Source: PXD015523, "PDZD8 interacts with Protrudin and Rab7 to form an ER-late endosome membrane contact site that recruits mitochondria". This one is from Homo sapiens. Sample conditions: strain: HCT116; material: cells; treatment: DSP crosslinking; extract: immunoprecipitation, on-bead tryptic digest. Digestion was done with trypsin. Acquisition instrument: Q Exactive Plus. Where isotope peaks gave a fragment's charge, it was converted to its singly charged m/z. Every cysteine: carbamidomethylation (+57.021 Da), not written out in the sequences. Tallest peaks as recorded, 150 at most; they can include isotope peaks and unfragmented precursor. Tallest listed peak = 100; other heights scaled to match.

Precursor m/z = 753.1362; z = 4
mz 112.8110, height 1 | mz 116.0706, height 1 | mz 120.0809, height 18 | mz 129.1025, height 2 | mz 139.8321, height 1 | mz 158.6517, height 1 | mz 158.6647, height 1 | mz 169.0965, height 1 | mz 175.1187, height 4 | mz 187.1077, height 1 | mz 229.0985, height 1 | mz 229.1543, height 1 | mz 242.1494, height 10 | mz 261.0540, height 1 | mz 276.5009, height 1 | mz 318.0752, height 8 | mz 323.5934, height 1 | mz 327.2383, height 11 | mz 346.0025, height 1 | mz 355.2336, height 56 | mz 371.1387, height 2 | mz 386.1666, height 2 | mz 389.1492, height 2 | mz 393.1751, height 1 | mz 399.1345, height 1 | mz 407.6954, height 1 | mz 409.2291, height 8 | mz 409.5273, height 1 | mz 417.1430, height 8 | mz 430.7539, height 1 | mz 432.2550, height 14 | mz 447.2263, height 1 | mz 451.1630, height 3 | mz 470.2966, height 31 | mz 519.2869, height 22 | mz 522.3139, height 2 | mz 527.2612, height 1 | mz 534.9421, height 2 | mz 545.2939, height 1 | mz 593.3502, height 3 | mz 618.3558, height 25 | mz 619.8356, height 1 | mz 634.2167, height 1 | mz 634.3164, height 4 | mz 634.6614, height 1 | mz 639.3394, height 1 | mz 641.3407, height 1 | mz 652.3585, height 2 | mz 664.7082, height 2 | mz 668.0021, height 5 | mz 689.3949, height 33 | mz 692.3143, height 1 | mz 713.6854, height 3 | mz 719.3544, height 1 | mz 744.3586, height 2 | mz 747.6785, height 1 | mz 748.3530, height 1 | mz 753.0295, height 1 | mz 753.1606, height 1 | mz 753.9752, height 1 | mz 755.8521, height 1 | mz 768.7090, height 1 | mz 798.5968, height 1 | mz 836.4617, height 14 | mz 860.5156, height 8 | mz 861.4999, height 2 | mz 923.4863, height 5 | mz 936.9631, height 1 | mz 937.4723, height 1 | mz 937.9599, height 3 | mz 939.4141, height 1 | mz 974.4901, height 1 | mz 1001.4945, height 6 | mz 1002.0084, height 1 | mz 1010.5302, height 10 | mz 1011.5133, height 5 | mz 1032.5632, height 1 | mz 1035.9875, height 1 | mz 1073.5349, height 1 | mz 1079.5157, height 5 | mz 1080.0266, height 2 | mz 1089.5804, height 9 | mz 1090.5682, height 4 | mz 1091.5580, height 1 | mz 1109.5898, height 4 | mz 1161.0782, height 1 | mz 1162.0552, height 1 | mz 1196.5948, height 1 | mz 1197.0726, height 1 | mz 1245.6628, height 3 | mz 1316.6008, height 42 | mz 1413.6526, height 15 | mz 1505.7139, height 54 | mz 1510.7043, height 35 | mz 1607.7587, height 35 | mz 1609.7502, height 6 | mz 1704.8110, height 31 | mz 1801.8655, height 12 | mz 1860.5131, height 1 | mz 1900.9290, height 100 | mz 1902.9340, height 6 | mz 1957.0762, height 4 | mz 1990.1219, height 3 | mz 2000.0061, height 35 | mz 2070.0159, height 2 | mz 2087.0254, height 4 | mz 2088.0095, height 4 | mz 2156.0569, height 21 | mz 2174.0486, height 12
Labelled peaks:
| m/z | ion |
|---|---|
| 120.08 | F immonium |
| 169.10 | internal VS-H2O |
| 175.12 | y1 |
| 187.11 | internal VS |
| 393.18 | internal SSFA |
| 407.70 | b7++ |
| 432.26 | y4 |
| 519.29 | y5 |
| 618.36 | y6 |
| 634.32 | b18+++ |
| 689.39 | y7 |
| 755.85 | b14++ |
| 836.46 | y8 |
| 923.49 | y9 |
| 1010.53 | y10 |
| 1109.59 | y11 |
| 1161.08 | b22++ |
| 1196.59 | b23++ |
| 1316.60 | b12 |
| 1413.65 | b13 |
| 1510.70 | b14 |
| 1607.76 | b15 |
| 1704.81 | b16 |
| 1801.87 | b17 |
| 1900.93 | b18 |
| 2000.01 | b19 |
| 2070.02 | b20-NH3 |
| 2087.03 | b20 |
| 2156.06 | b21-H2O |
| 2174.05 | b21 |
Best hit: ARLCPESGDSSRPPPPPVVSSFAVSGTVR [99%]
PTMs: only the fixed ones
Formula: C129H209N39O42S
Calculated mass: 3008.5138 Da
Error: +0.6 ppm
Share of listed intensity explained: 61%
Bonds covered: 16 of 28
Protein match: Peroxisomal ATPase PEX6 (PEX6, Q13608)
Location: 164-192
Organism: Homo sapiens
Measured neutral mass: 3008.516 Da
Residues whose order the peaks leave open: A1-S7, G8-R12, G26-V28